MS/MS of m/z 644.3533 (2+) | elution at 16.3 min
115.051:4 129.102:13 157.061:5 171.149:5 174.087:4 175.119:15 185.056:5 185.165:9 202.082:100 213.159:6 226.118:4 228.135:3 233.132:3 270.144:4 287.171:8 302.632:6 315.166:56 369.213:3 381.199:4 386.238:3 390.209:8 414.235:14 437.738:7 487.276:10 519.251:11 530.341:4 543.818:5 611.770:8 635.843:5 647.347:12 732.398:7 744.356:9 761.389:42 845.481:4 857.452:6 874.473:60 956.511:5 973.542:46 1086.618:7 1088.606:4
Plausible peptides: {"SNIVINKETNR": "99%"}
Matched intensity: 86% | Cleavages seen: 8 of 10 | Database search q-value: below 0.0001 | Precursor neutral mass: 1286.692 Da
Labelled peaks:
175.119 y1
390.209 y3
519.251 y4
647.347 y5
761.389 y6
381.199 y6^2
874.473 y7
437.738 y7^2
973.542 y8
487.276 y8^2
1086.618 y9
543.818 y9^2
202.082 b2
315.166 b3
414.235 b4
744.356 y6-NH3
857.452 y7-NH3
956.511 y8-NH3
185.056 b2-NH3
174.087 a2
287.171 a3
386.238 a4
635.843 precursor-NH3^2
185.165 int. IV-CO
213.159 int. IV
228.135 int. NI

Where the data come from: Sample species: Echinococcus multilocularis. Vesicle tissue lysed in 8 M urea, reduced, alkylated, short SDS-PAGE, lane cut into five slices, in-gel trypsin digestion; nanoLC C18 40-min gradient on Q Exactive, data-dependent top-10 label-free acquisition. Sample conditions: material: metacestode vesicle tissue; method: nanoLC C18, Q Exactive, data-dependent label-free. The sample was digested using trypsin. Method used for fragmentation: HCD.